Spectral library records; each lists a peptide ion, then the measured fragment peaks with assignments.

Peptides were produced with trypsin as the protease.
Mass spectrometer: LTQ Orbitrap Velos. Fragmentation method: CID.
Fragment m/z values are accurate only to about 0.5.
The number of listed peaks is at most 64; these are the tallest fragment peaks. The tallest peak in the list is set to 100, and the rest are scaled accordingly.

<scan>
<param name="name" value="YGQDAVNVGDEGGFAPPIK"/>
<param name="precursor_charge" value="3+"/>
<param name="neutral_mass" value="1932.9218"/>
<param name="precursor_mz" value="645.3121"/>
<mz_values>286.23 326.25 367.21 369.34 385.27 454.33 455.38 464.25 470.23 486.25 496.25 514.32 515.32 517.15 525.37 535.17 544.14 559.43 562.50 565.29 567.30 571.42 576.20 586.34 591.64 596.53 598.20 605.24 609.42 613.48 616.26 617.15 618.37 656.99 683.20 691.44 705.43 710.49 715.54 722.77 729.52 732.31 733.19 741.00 743.03 748.34 756.51 759.38 761.55 766.89 770.05 786.44 788.56 793.44 804.49 816.47 821.08 847.45 848.48 894.60 959.32 1027.59 1087.57 1262.63</mz_values>
<intensity_values>8 6 6 6 8 100 7 7 6 12 12 28 6 8 15 13 10 6 12 7 7 7 9 11 6 12 8 9 11 11 7 8 9 6 8 13 47 6 6 8 6 8 6 86 8 11 6 10 6 6 9 11 11 10 8 8 6 14 7 10 6 6 7 12</intensity_values>
<ann>"" "" "" "" "" "y4" "y4 M+1" "b4" "" "" "" "" "" "b5-18" "y5" "b5" "y11^2" "" "" "" "" "" "" "" "" "" "" "" "" "" "b6-18" "" "" "" "" "y14-18^2" "b14^2" "" "" "" "y7" "" "" "b15^2" "" "b7" "" "" "" "" "" "y8" "" "y16^2" "" "" "" "b8" "" "b18^2" "" "" "y11" "b13"</ann>
</scan>
Probability correct: 0.99

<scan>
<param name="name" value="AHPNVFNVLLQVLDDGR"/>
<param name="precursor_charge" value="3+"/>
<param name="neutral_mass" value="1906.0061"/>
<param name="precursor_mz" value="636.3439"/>
<mz_values>347.27 440.35 460.29 462.23 488.04 488.92 496.87 497.90 504.56 522.35 523.38 524.42 534.10 540.47 543.30 544.64 546.45 550.99 551.93 553.53 554.33 556.11 560.97 565.27 570.38 571.65 575.27 576.29 579.30 581.52 586.96 595.80 599.87 600.91 602.06 606.57 607.59 608.36 611.78 653.10 658.72 667.04 667.85 674.39 675.37 700.67 709.62 715.66 723.28 724.11 732.25 780.81 781.67 784.72 793.71 802.33 803.40 832.36 839.33 879.49 905.53 915.62 992.57 993.57</mz_values>
<intensity_values>10 27 13 47 11 10 52 17 15 13 12 11 10 15 13 16 12 14 11 74 13 9 13 10 13 10 69 17 9 18 12 11 11 53 22 17 14 12 15 19 12 100 16 28 9 10 9 10 36 23 14 29 12 14 12 31 9 10 11 17 10 11 20 13</intensity_values>
<ann>"y3" "b8^2" "" "y4" "" "" "b9^2" "" "" "" "" "" "" "" "" "" "" "" "" "b10^2" "" "" "" "" "" "" "y5" "y5 M+1" "" "" "" "" "" "" "" "" "" "" "" "" "" "b12^2" "" "y6" "y6 M+1" "" "" "" "b13^2" "" "" "" "" "" "" "y7" "y7 M+1" "" "" "b8" "" "y8" "b9" "b9 M+1"</ann>
</scan>
Probability correct: 0.99

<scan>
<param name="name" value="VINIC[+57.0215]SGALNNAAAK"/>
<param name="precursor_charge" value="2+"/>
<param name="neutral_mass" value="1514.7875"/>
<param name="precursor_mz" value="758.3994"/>
<mz_values>289.30 327.20 412.23 440.33 457.43 474.36 539.01 583.29 588.35 589.37 600.40 608.85 611.62 632.39 643.53 652.48 653.67 665.50 666.68 667.66 669.47 670.33 676.75 677.55 683.17 685.33 687.38 688.72 701.40 702.48 704.09 709.18 714.11 720.02 726.21 727.44 772.38 786.85 795.15 798.04 815.54 829.46 830.48 870.51 893.40 896.51 910.65 911.51 916.50 917.56 928.54 941.60 948.33 967.58 997.61 1059.58 1076.51 1077.54 1189.67 1190.61 1227.68 1298.77 1303.72 1304.74</mz_values>
<intensity_values>6 26 13 13 5 6 11 8 30 10 9 9 6 12 7 26 6 7 6 7 5 7 12 5 5 6 6 5 24 6 9 6 6 5 5 9 12 8 6 10 11 42 19 5 7 5 5 7 61 24 15 6 7 7 20 8 100 31 13 6 7 7 11 5</intensity_values>
<ann>"y3" "b3" "a4" "b4" "" "y5" "y11^2" "b5-17" "y6" "y6 M+1" "b5" "" "" "" "" "y13^2" "" "" "" "" "b6-18" "b6-17" "" "" "" "" "b6" "" "y7" "y7 M+1" "" "" "" "" "" "b7-17" "y8" "" "" "" "b8" "y9" "y9 M+1" "" "" "" "b9-18" "b9-17" "y10" "y10 M+1" "b9" "" "" "" "" "y11-17" "y11" "y11 M+1" "y12" "y12 M+1" "b12" "b13" "y13" "y13 M+1"</ann>
</scan>
Probability correct: 0.99